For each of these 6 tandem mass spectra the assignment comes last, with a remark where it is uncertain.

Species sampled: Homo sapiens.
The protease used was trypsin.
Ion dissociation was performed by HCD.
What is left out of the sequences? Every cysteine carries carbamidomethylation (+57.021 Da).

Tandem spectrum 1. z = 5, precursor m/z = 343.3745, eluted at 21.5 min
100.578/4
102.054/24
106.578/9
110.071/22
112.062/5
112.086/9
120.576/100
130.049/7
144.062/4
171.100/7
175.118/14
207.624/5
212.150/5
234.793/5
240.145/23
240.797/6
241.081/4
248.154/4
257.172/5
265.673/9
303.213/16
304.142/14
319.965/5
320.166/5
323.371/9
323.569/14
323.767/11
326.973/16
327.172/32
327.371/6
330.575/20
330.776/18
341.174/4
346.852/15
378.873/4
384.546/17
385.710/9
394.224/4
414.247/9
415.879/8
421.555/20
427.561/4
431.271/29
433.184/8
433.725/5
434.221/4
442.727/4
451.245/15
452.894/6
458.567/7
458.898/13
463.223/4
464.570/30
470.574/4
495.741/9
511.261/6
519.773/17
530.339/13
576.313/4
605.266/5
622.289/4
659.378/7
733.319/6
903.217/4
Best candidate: RM[Oxidation]EELHNQEVQKR
Reliability: 0.99
Runners-up: nothing close
Elemental formula: C69H117N25O24S; Error: -3.7 ppm; Share of listed intensity explained: 47%; Bond coverage: 11 of 12
Peak annotations:
- imm(E), 102.054
- imm(H), 110.071
- imm(R-NH3), 112.086
- b2-NH3++, 144.062
- y1, 175.118
- y3-NH3++, 207.624
- b2-CH4SO, 240.145
- y4++, 265.673
- y2, 303.213
- b2, 304.142
- parent-CH4SO^5, 330.575
- parent-CH4SO^5 13C, 330.776
- y8+++, 346.852
- y9+++, 384.546
- y6-NH3++, 385.710
- y6++, 394.224
- y3-NH3, 414.247
- y10+++, 427.561
- y3, 431.271
- b3, 433.184
- y7-NH3++, 442.727
- y7++, 451.245
- y11+++, 470.574
- y8-NH3++, 511.261
- y8++, 519.773
- y4, 530.339
- y9++, 576.313
- y5, 659.378

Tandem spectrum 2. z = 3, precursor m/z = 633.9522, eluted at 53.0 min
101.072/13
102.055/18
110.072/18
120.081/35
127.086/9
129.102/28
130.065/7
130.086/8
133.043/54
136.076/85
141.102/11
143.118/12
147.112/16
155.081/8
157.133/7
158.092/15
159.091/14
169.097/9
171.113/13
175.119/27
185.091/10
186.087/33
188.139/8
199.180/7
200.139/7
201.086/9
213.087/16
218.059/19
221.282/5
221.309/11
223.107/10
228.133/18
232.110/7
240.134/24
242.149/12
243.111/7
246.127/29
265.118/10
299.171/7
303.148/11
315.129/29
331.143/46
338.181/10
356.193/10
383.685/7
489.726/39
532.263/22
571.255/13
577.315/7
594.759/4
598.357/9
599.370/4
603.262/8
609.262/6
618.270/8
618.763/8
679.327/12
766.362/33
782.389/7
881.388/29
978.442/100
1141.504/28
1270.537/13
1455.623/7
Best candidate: LGCINAEYPDSFGHYR at M+1
Reliability: 0.70
Runners-up: LGCIN[Deamidated]AEYPDSFGHYR 0.20
Peak annotations, assuming the first:
- imm(E), 102.055
- imm(H), 110.072
- imm(F), 120.081
- imm(C(cam)), 133.043
- imm(Y), 136.076
- a2, 143.118
- y1-NH3, 158.092
- b2, 171.113
- y1, 175.119
- internal PD-CO, 185.091
- internal NA, 186.087
- internal IN-CO, 200.139
- internal AE, 201.086
- internal PD, 213.087
- internal GC, 218.059
- internal IN, 228.133
- internal INA, 299.171
- a3, 303.148
- internal NAE, 315.129
- b3, 331.143
- y2, 338.181
- y6++, 383.685
- y8++, 489.726
- y4, 532.263
- y9++, 571.255
- y5, 679.327
- y6, 766.362
- y7, 881.388
- y8, 978.442
- y9, 1141.504
- y10, 1270.537
- y12, 1455.623

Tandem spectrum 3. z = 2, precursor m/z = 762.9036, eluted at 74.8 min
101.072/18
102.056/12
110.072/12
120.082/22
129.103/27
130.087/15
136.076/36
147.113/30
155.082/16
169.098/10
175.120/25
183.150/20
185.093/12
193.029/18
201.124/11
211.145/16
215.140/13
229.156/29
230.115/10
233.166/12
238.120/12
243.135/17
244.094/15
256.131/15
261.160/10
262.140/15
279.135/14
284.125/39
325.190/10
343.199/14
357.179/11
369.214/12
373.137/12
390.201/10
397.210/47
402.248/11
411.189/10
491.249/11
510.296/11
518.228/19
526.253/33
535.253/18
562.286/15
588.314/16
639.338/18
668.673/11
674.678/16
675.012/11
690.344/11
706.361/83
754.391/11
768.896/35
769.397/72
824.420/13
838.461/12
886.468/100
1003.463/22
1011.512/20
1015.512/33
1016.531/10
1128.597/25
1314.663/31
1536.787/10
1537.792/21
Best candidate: LPGELEPVQATQN[Deamidated]K
Reliability: 0.75
Runners-up: LPGELEPVQATQ[Deamidated]NK 0.25
Peak annotations, assuming the first:
- imm(Q), 101.072
- imm(E), 102.056
- y1-H2O, 129.103
- y1-NH3, 130.087
- y1, 147.113
- a2, 183.150
- b2, 211.145
- y2, 262.140
- internal PGE, 284.125
- internal PVQ, 325.190
- a4, 369.214
- y3, 390.201
- b4, 397.210
- y4, 491.249
- b5, 510.296
- internal PGELE, 526.253
- y5, 562.286
- b6, 639.338
- y6, 690.344
- y13++, 706.361
- parent-NH3++, 754.391
- y8, 886.468
- y9, 1015.512
- y10, 1128.597
- y12, 1314.663

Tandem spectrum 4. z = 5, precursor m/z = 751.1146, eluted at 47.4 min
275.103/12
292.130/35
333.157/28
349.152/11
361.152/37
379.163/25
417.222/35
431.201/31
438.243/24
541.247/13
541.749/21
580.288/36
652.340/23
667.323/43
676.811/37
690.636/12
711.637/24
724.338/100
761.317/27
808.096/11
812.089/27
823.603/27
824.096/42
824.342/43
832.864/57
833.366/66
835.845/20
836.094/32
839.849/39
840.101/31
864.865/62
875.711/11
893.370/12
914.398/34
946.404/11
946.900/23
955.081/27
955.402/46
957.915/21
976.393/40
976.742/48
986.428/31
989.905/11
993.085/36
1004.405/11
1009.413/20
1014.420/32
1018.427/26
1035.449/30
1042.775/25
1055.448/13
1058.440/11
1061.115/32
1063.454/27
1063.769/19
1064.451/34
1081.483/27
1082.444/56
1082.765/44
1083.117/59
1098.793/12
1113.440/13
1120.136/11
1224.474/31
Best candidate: NTYQGFNGMDRDYGPGSYGGM[Oxidation]DRDYGHGSYGGQR
Reliability: 0.99
Runners-up: nothing close
Elemental formula: C157H219N49O56S2; Error: +3.4 ppm; Share of listed intensity explained: 53%; Bond coverage: 17 of 33
Peak annotations:
- internal QGF, 333.157
- internal YQG, 349.152
- b3-H2O, 361.152
- b3, 379.163
- y4, 417.222
- y8++, 431.201
- y10++, 541.247
- y5, 580.288
- y6, 667.323
- y12++, 676.811
- y20+++, 711.637
- y7, 724.338
- y16-CH4SO++, 832.864
- y16-CH4SO++ 13C, 833.366
- y16++, 864.865
- y17-CH4SO++, 914.398
- y17++, 946.404
- y17++ 13C, 946.900
- y18-CH4SO++, 957.915
- y27+++, 976.393
- y19-CH4SO++, 986.428
- y18++, 989.905
- y19-H2O++, 1009.413
- y28+++, 1014.420
- y19++, 1018.427
- y20-NH3++, 1058.440
- y29+++, 1063.454
- y10-NH3, 1064.451
- y10, 1081.483
- y30+++, 1082.444

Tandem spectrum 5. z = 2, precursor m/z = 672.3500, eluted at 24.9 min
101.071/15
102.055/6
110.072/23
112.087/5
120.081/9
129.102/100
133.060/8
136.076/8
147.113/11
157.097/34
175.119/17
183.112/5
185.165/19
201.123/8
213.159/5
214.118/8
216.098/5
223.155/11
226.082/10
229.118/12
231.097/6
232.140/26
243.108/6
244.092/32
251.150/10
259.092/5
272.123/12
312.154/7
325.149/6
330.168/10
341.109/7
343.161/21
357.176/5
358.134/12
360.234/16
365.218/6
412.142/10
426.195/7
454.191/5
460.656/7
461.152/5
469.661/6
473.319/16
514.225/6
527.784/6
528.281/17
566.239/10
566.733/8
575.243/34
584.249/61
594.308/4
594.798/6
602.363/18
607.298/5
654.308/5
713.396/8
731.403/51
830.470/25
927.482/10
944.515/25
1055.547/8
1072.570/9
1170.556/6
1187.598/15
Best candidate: [Carbamyl]-IDQNVEELKGR
Reliability: 0.99
Runners-up: nothing close
Elemental formula: C55H94N18O21; Error: +1.0 ppm; Share of listed intensity explained: 63%; Bond coverage: 10 of 10
Peak annotations:
- imm(Q), 101.071
- imm(E), 102.055
- imm(R-NH3), 112.087
- a1, 129.102
- b1, 157.097
- y1, 175.119
- internal VE-CO, 201.123
- internal NV, 214.118
- internal DQ-CO, 216.098
- internal VE, 229.118
- internal EE-CO, 231.097
- y2, 232.140
- internal QN, 243.108
- internal DQ, 244.092
- internal EE, 259.092
- b2, 272.123
- internal NVE-H2O, 325.149
- internal NVE, 343.161
- internal DQN, 358.134
- y3, 360.234
- y4, 473.319
- b4, 514.225
- y9-H2O++, 527.784
- y9-NH3++, 528.281
- y10++, 594.308
- y5, 602.363
- y6-H2O, 713.396
- y6, 731.403
- y7, 830.470
- y8-NH3, 927.482
- y8, 944.515
- y9-NH3, 1055.547
- y9, 1072.570
- y10, 1187.598

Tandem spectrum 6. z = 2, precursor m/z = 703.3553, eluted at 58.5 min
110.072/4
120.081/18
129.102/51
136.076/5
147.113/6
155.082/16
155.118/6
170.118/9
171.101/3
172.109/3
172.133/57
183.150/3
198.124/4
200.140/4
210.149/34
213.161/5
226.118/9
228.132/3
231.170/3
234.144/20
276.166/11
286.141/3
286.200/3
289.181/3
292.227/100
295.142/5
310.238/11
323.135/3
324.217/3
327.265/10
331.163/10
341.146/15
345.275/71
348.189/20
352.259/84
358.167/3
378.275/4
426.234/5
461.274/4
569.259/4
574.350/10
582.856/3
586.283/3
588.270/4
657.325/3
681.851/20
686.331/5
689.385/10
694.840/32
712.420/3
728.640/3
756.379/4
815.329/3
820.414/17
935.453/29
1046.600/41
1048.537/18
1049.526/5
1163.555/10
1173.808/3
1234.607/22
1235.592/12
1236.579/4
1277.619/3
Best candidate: [Carbamyl]-KADLDMDLLNSK
Reliability: 0.99
Runners-up: nothing close
Elemental formula: C58H100N16O22S; Error: +3.0 ppm; Share of listed intensity explained: 33%; Bond coverage: 11 of 11
Peak annotations:
- y1-H2O, 129.102
- y1, 147.113
- b1, 172.109
- b2-NH3, 226.118
- y2, 234.144
- y3-NH3, 331.163
- b3-NH3, 341.146
- y3, 348.189
- b3, 358.167
- y4, 461.274
- b5-NH3, 569.259
- y5, 574.350
- b5, 586.283
- y6, 689.385
- parent-NH3++, 694.840
- b7-NH3, 815.329
- y7, 820.414
- y8, 935.453
- y9, 1048.537
- y10, 1163.555
- y11, 1234.607